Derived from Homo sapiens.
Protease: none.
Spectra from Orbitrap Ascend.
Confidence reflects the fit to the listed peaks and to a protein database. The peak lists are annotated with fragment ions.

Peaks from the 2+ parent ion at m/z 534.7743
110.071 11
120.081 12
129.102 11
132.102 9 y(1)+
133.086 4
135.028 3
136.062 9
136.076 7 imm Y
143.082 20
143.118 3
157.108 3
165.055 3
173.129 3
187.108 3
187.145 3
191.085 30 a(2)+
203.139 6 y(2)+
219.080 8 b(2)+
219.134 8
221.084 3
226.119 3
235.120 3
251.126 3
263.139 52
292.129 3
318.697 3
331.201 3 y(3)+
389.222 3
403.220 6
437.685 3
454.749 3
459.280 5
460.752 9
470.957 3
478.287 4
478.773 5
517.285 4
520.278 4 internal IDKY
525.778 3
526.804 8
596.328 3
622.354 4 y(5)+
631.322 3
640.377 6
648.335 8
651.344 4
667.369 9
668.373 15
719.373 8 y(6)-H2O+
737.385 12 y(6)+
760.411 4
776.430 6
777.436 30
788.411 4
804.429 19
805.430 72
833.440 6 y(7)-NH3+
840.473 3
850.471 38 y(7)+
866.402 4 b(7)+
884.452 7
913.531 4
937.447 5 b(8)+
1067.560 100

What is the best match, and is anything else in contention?
SMIDKYQAL, 99%

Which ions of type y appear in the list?
y1, y2, y3, y5, y6 and y7.

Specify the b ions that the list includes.
b2, b7 and b8.